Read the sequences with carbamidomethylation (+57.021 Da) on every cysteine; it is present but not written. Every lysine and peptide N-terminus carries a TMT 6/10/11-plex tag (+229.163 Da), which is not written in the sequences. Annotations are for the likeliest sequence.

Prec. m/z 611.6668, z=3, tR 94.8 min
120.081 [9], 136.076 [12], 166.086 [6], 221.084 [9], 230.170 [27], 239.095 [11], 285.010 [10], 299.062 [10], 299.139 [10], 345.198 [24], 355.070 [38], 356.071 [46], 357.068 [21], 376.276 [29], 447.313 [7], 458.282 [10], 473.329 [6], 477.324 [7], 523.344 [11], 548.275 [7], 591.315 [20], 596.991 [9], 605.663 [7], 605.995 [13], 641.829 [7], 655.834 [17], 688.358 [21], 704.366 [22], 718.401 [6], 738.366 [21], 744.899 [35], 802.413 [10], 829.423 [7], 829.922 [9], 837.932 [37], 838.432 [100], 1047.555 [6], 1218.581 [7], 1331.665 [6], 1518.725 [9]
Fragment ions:
y1 376.276
y2 523.344
y9^2 688.358
y10^2 744.899
b1 345.198
b2 458.282
precursor-18^3 605.663
precursor-17^3 605.995
immonium F 120.081
cleaved tag 230.170
Potential peptides: {"DIPNLTFEEFK + a sodium ion in place of a proton (+21.982 Da) (site open)": "weak, 40%", "something unlisted": "weak, 60%"}
Precursor neutral mass: 1831.979 Da

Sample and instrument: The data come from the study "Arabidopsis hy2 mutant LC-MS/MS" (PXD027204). The specimen is from Arabidopsis thaliana. Experimental condition: strain: Col-4; material: seedlings; genotype: wild type; medium: half-strength Murashige and Skoog, 1% sucrose, agar; fraction: 5. Protein cleavage by trypsin. The instrument was Orbitrap Fusion Lumos, and the fragmentation method was HCD.